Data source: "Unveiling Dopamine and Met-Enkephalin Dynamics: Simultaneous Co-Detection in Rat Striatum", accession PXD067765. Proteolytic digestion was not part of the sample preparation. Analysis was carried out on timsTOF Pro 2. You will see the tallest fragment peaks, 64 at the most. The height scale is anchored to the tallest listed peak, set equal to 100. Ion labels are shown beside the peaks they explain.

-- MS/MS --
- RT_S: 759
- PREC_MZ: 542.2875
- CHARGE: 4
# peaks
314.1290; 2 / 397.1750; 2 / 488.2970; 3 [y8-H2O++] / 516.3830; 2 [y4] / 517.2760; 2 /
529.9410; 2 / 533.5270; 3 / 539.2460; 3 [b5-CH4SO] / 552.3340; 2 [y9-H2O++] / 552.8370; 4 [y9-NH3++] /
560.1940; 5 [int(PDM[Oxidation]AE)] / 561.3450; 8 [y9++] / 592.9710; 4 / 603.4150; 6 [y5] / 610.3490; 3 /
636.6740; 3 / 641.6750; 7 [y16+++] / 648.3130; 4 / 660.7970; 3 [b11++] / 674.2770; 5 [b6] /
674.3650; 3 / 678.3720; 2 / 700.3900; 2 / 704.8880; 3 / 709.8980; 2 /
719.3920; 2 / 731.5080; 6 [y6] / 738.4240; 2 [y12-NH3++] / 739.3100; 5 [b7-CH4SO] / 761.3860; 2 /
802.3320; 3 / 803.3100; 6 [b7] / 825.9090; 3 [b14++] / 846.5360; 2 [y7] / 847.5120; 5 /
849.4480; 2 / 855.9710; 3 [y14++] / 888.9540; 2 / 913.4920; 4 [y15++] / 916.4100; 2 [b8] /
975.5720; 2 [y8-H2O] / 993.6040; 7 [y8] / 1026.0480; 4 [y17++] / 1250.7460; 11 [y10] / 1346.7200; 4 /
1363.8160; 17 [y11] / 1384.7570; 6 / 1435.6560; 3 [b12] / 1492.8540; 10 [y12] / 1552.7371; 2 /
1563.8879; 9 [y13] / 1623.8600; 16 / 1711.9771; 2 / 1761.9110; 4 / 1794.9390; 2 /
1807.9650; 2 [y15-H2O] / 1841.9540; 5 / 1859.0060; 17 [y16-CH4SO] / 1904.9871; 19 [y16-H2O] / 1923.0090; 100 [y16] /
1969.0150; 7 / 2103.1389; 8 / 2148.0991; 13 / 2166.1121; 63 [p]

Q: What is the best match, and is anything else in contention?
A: DKPDM[Oxidation]AEIEKFDKSKLKK
Estimated probability: 99%

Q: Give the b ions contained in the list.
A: b6, b7, b8, b11, b12 and b14.

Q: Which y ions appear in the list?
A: y4, y5, y6, y7, y8, y9, y10, y11, y12, y13, y14, y15, y16 and y17.

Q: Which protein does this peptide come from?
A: Thymosin beta-4 (Tmsb4x, P62329), residues 3 to 20.

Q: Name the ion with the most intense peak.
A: For m/z 1923.0090, the assignment is y16: the last 16 residues (PDMAEIEKFDKSKLKK), charge 1+.